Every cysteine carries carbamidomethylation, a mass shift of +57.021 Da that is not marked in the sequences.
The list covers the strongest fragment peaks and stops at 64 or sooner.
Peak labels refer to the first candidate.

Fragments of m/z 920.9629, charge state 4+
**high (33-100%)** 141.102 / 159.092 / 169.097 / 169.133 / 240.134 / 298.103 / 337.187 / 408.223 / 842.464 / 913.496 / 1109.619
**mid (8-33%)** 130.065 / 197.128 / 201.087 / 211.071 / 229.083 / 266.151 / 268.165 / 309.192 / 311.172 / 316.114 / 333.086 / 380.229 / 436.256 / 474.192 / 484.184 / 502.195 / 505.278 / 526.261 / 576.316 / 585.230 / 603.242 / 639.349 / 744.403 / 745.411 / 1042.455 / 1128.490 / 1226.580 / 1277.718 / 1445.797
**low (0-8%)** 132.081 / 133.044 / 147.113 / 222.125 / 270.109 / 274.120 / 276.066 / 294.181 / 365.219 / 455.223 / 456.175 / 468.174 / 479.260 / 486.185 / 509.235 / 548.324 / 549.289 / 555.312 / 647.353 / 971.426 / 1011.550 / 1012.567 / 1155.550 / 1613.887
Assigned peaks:
y1	147.113
y5	549.289
y7	745.411
y8	842.464
y9	913.496
y10	1012.567
y11	1109.619
y11²⁺	555.312
y13	1277.718
y13²⁺	639.349
y15	1445.797
y17	1613.887
b2	229.083
b3	316.114
b4	502.195
b5	603.242
b11	1128.490
b2-H2O	211.071
b3-H2O	298.103
b4-H2O	484.184
b5-H2O	585.230
a2	201.087
int. PA-CO	141.102
int. PA	169.097
int. PV-CO	169.133
int. PV	197.128
int. APA	240.134
int. PAP	266.151
int. APV	268.165
int. SW	274.120
int. CD	276.066
int. PPV	294.181
int. APAA	311.172
int. CDG	333.086
int. PAAP	337.187
int. PAPV	365.219
int. PAAPA	408.223
int. PAPVA	436.256
int. PATAN	455.223
int. PAAPAP	505.278
int. PATANA	526.261
C(cam) immonium	133.044
W immonium	159.092
Match: (+26)-DSSWTPATANALCDGALAPAAPAPAPAPVAPPVVSSEK
Match probability: 40%
Precursor neutral mass: 3679.822 Da

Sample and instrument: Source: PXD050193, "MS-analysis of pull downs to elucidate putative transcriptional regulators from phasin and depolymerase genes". The sample was prepared from Cupriavidus necator H16. Conditions of this sample: strain: Re2058/pCB113 (derived from H16); material: promoter pull-down eluate from crude protein extract; medium: mineral salts medium with canola oil and urea; treatment: promoter DNA pull-down. Cleavage enzyme: trypsin. The experiment used Q Exactive HF as its mass spectrometer. Fragment m/z values are singly charged equivalents where a charge could be assigned, and as recorded otherwise.